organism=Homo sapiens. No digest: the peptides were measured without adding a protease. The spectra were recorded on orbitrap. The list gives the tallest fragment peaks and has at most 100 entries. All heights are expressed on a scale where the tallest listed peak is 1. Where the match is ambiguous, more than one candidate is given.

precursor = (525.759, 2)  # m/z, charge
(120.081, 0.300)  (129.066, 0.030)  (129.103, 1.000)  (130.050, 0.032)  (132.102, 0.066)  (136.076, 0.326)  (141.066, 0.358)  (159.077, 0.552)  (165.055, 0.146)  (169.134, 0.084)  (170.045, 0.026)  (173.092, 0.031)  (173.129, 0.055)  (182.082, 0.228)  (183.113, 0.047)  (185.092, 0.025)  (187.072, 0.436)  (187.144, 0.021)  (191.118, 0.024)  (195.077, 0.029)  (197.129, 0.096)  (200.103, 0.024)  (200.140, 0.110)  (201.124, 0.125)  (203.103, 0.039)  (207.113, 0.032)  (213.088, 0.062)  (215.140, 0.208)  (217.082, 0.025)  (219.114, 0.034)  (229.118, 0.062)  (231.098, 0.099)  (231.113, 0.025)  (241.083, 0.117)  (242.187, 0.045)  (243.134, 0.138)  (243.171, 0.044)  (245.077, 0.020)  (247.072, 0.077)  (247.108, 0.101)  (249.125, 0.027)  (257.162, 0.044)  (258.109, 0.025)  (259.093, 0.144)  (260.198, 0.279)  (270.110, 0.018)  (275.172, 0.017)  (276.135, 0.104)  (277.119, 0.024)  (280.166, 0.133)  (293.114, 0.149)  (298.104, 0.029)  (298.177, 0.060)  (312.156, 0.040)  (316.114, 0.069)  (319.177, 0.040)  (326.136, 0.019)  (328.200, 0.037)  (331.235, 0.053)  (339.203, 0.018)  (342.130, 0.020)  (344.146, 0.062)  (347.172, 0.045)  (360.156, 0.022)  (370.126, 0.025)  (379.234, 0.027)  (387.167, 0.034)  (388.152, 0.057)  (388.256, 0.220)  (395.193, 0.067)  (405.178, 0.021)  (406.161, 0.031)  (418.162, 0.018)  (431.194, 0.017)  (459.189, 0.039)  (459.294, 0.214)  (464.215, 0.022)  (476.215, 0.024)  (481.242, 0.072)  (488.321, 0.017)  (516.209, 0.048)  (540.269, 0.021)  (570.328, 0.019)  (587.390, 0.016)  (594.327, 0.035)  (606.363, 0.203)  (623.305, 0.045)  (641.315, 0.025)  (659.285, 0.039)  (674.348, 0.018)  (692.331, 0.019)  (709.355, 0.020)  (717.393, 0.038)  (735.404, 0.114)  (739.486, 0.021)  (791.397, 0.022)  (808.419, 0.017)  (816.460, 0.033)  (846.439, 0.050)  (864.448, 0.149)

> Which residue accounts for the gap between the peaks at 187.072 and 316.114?
Observed difference: 129.042. Matching residue: glutamate (E). Residue mass: 129.043.

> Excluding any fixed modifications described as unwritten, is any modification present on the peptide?
The answer is no.

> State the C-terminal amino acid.
Leucine or isoleucine [L/I].

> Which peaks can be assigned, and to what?
m/z 132.102: y1 +L
m/z 260.198: y2 +K
m/z 331.235: y3 +A
m/z 388.256: y4 +G
m/z 459.294: y5 +A
m/z 606.363: y6 +F
m/z 735.404: y7 +E
m/z 864.448: y8 +E
m/z 187.072: b2 +GE
m/z 316.114: b3 +E
m/z 242.187: y2-H2O
m/z 243.171: y2-NH3
m/z 717.393: y7-H2O
m/z 846.439: y8-H2O
m/z 298.104: b3-H2O
m/z 159.077: a2
m/z 200.103: int. AGA
m/z 257.162: int. GAK
m/z 276.135: int. FAG
m/z 328.200: int. AGAK
m/z 347.172: int. FAGA
m/z 388.152: int. EEF-H2O
m/z 405.178: int. EFAG
m/z 406.161: int. EEF
m/z 120.081: imm F

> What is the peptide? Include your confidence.
GEEEFAGAKL
Certainty: 0.99
Could also be: none

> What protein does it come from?
Cell cycle and apoptosis regulator protein 2 (CCAR2, Q8N163), residues 659 to 668.

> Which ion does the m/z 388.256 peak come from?
Ion y4 is the peak at m/z 388.256: the last 4 residues (GAKL), charge 1+.

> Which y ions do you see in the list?
y1, y2, y3, y4, y5, y6, y7 and y8.

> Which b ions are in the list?
b2 and b3.